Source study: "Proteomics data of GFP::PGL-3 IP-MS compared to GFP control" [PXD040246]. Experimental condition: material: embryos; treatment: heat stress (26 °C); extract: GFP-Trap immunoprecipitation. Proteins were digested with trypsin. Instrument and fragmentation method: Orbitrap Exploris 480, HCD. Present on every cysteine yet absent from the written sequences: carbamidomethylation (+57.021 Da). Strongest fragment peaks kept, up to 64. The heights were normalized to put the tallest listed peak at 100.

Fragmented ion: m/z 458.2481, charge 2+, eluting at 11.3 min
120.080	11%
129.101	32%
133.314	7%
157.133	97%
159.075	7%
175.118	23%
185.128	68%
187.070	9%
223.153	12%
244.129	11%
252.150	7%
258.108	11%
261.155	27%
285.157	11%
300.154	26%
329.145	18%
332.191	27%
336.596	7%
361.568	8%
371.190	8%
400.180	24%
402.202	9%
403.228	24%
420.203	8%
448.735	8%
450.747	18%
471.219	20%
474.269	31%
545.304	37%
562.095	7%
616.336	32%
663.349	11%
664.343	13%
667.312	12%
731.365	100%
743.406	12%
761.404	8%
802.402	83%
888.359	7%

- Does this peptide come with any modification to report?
  No, there is none to report.

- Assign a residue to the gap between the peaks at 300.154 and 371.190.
  Taking the difference yields 71.036, in agreement with alanine (A), residue mass 71.037.

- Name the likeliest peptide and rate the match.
  IADAAAAANK (confidence 99%)

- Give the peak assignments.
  {"261.16": "y2", "332.19": "y3", "403.23": "y4", "474.27": "y5", "545.30": "y6", "616.34": "y7", "731.37": "y8", "802.40": "y9", "185.13": "b2", "300.15": "b3", "371.19": "b4", "129.10": "y1-18", "244.13": "y2-17", "157.13": "a2", "159.08": "internal AD-28", "187.07": "internal AD", "258.11": "internal ADA", "329.15": "internal ADAA"}

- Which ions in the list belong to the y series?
  y2, y3, y4, y5, y6, y7, y8 and y9.